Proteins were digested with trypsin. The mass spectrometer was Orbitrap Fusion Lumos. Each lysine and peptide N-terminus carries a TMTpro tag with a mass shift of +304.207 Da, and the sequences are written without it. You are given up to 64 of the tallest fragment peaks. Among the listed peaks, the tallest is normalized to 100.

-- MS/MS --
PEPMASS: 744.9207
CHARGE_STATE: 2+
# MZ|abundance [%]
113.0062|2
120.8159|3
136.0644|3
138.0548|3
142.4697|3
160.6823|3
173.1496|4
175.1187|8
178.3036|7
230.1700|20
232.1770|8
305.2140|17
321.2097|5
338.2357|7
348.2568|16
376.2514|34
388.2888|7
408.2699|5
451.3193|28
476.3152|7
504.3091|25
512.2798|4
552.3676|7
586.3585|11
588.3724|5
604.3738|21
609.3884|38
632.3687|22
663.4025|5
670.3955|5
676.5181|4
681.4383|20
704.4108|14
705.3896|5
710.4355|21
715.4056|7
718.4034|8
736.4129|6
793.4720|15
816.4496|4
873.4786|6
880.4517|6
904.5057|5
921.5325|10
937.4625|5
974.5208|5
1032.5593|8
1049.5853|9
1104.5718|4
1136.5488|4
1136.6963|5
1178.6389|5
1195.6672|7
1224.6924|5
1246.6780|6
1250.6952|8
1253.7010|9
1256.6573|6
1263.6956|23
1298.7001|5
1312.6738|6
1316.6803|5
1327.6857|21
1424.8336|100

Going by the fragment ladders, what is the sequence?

Converting the precursor at m/z 744.9207 (2+) to neutral mass gives 1487.827 Da.

For the y series, read from the C-terminus and start from water plus a proton (19.018):
y1 451.3193: +432.3015 = K(+304.21)
y2 552.3676: +101.0483 = T
y3 609.3884: +57.0208 = G
y4 710.4355: +101.0471 = T
Gap between the last y ion and the whole peptide (MH+): 778.40 = an unresolved gap

b series, N-terminal end first, starting from the mass of a proton (1.007):
b1 376.2514: +375.2441 = A with the terminal +304.21
b2 504.3091: +128.0577 = Q
b3 632.3687: +128.0596 = Q
b5 880.4517: +248.0830 = a gap that fits M(+15.99) + T (order open)
From the last b ion to the whole peptide (MH+ - H2O): 590.37 = an unresolved gap

b 632.3687 plus y 710.4355 differs from the neutral mass plus two protons by 147.04 = M(+15.99)

The peptide matched here is AQQM[Oxidation]TGTK; its mass is calculated as 1487.826 Da.

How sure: confident
Fragment assignments: 451.3193 is y1, 552.3676 is y2, 609.3884 is y3, 710.4355 is y4, 376.2514 is b1, 504.3091 is b2, 632.3687 is b3, 880.4517 is b5, 793.4720 is y5-CH4SO, 921.5325 is y6-CH4SO, 1049.5853 is y7-CH4SO, 715.4056 is b4-CH4SO, 816.4496 is b5-CH4SO, 873.4786 is b6-CH4SO, 974.5208 is b7-CH4SO, 348.2568 is a1, 476.3152 is a2, 604.3738 is a3, 736.4129 is prec-NH3(2+), 305.2140 is cleaved tag